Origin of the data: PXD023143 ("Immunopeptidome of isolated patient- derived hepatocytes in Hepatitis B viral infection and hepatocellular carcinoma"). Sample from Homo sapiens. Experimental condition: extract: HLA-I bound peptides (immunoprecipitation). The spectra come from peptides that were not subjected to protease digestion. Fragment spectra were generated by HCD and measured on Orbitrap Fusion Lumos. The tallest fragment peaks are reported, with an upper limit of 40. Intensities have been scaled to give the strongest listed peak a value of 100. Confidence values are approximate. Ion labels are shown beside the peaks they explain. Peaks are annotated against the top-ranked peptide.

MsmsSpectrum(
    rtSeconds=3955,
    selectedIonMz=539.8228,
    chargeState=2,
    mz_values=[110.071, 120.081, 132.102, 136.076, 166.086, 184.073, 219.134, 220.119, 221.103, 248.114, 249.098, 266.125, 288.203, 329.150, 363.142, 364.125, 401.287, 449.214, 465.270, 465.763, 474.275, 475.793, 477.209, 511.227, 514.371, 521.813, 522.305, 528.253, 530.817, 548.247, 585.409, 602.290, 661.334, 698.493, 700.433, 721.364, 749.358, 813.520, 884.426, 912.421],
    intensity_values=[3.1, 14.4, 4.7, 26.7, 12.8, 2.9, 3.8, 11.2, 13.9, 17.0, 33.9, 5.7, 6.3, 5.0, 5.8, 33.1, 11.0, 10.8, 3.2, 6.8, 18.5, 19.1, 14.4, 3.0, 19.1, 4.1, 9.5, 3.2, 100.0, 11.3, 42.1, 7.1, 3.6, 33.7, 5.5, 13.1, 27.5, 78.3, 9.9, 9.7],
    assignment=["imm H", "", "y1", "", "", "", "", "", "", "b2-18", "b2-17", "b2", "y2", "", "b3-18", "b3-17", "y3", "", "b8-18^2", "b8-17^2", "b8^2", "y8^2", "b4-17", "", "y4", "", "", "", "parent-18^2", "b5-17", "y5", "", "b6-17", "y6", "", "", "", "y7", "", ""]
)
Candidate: QHDLALLRL
Assignment confidence: very strong
Modified residues: none
Calculated mass: 1077.6295 Da
Matched intensity: 71%
Bonds covered: 8 of 8
Protein match: Coagulation factor XII (F12, P00748)
Residues: 459-467
Organism: Homo sapiens